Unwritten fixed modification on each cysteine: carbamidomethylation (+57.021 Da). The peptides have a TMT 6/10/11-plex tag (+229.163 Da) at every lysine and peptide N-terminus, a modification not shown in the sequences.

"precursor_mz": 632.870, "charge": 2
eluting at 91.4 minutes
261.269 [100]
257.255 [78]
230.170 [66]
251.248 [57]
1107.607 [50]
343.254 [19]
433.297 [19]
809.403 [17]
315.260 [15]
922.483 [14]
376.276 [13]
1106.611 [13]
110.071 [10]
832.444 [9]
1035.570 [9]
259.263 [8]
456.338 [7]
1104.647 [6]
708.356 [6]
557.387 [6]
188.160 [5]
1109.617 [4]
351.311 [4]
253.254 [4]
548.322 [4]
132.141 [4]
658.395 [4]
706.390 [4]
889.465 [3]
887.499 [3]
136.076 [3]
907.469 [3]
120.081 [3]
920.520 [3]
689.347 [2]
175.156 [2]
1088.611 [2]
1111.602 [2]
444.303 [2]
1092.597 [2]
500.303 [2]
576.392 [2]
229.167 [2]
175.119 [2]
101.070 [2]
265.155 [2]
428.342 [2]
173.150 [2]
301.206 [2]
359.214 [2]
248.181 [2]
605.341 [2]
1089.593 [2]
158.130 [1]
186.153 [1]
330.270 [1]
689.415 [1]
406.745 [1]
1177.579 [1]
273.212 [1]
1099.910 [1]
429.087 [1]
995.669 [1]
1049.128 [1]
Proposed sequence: LITCDGK
Est. probability: 99%
Neutral mass: 1263.725 Da
Annotation: intact tag at 230.170; a1 at 315.260; b1 at 343.254; y1 at 376.276; a2 at 428.342; y2 at 433.297; b2 at 456.338; y3 at 548.322; b3 at 557.387; y4 at 708.356; y5 at 809.403; b5 at 832.444; b6 at 889.465; y6 at 922.483

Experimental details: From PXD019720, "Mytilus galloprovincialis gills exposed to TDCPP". The sample is from Mytilus galloprovincialis. Proteolysis was carried out with trypsin. Source instrument: LTQ Orbitrap Elite.